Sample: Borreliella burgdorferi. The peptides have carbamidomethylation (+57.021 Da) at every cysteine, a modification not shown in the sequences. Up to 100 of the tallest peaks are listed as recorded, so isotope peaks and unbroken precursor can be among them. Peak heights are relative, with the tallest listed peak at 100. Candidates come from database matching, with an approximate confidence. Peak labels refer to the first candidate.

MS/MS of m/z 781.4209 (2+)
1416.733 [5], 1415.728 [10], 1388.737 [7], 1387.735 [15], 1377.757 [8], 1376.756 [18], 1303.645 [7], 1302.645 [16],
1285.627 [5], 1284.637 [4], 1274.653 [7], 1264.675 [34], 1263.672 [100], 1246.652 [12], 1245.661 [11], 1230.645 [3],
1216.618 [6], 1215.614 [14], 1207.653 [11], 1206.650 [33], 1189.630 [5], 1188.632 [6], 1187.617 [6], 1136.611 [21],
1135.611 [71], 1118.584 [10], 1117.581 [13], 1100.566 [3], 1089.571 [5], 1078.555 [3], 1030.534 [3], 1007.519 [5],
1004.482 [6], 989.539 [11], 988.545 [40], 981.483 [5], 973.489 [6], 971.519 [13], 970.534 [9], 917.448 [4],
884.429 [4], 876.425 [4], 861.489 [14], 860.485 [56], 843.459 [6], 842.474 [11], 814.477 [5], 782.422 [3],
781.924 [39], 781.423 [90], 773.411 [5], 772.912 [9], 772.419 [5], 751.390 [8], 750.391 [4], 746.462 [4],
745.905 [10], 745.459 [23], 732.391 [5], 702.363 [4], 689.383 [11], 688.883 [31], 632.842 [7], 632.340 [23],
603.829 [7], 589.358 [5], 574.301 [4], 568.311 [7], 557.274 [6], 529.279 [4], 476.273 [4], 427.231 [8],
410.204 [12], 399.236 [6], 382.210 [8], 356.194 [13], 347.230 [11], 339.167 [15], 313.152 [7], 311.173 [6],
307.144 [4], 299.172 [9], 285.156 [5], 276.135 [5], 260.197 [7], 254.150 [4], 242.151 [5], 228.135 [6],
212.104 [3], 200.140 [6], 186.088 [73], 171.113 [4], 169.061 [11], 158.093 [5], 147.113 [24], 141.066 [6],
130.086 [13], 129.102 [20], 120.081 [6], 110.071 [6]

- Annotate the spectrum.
  1263.672 (y11); 781.423 (prec++); 186.088 (b2); 1135.611 (y9); 860.485 (y7); 988.545 (y8); 781.924 (prec++ 13C); 1264.675 (y11 13C); 1206.650 (y10); 688.883 (y12++); 147.113 (y1); 632.340 (y11++); 745.459 (y6); 1136.611 (y9 13C); 129.102 (y1-H2O); 1376.756 (y12); 1302.645 (b12); 1387.735 (a13); 339.167 (b4-NH3); 1215.614 (b11); 861.489 (y7 13C); 130.086 (y1-NH3); 356.194 (b4); 971.519 (y8-NH3); 1246.652 (y11-NH3); 410.204 (b5-NH3); 689.383 (y12++ 13C); 347.230 (y3); 1207.653 (y10 13C); 842.474 (y7-H2O); 989.539 (y8 13C); 1245.661 (y11-H2O); 169.061 (b2-NH3); 1415.728 (b13); 745.905 (y13++); 772.912 (prec-NH3++); 970.534 (y8-H2O); 299.172 (b3); 427.231 (b5); 1377.757 (y12 13C); 568.311 (y9++); 632.842 (y11++ 13C); 260.197 (y2); 1274.653 (a12); 1388.737 (a13 13C); 603.829 (y10++); 1303.645 (b12 13C); 843.459 (y7-NH3); 973.489 (b9); 200.140 (int NL-CO); 399.236 (a5); 1187.617 (a11); 120.081 (imm. F); 228.135 (int NL); 1188.632 (a11 13C); 557.274 (b6-NH3); 1216.618 (b11 13C); 772.419 (prec-H2O++); 242.151 (int LGA); 1416.733 (b13 13C); 1189.630 (a11 13C2); 158.093 (a2); 1285.627 (b12-NH3); 773.411 (prec-NH3++ 13C); 276.135 (int FQ); 589.358 (y5); 285.156 (int NLG); 1284.637 (b12-H2O); 476.273 (y4); 702.363 (b7); 171.113 (int LG); 574.301 (b6); 746.462 (y6 13C); 782.422 (prec++ 13C2)

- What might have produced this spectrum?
  ANLGAFQN[+0.9840]RLESIK
How sure: 99%

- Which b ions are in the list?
  b2, b3, b4, b5, b6, b7, b9, b11, b12 and b13.

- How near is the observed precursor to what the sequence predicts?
  The deviation from the calculated m/z of 781.4203 is +0.8 ppm.